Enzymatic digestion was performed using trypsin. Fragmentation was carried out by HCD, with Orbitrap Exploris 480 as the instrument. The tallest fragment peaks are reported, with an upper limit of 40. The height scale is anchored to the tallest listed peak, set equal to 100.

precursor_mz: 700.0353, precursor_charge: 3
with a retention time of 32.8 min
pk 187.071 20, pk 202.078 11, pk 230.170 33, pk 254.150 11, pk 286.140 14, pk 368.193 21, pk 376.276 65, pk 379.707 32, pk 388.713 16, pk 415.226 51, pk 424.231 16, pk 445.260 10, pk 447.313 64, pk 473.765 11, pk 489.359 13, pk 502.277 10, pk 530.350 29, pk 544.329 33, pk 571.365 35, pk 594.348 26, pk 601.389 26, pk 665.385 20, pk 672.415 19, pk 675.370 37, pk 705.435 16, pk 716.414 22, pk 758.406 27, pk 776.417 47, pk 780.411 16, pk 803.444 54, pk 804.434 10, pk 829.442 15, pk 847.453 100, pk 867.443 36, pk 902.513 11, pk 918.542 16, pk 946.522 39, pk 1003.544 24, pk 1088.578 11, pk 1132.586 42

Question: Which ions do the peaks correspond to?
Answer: 376.276 y_1 | 447.313 y_2 | 594.348 y_3 | 665.385 y_4 | 780.411 y_5 | 867.443 y_6 | 445.260 b_2 | 544.329 b_3 | 675.370 b_4 | 776.417 b_5 | 847.453 b_6 | 946.522 b_7 | 1003.544 b_8 | 1132.586 b_9 | 530.350 y_3-CH4SO | 601.389 y_4-CH4SO | 716.414 y_5-CH4SO | 803.444 y_6-CH4SO | 902.513 y_7-CH4SO | 1088.578 y_9-CH4SO | 758.406 b_5-H2O | 829.442 b_6-H2O | 187.071 internal GE | 286.140 internal VGE | 230.170 intact tag

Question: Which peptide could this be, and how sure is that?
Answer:
1) (tmt)-QSVMTAVGEVSDAM(ox)AK(tmt) (prob. 0.99)

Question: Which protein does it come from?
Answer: TolC family protein (EU348_18555, A0A411DRT3, Chryseobacterium indologenes), residues 380 to 395.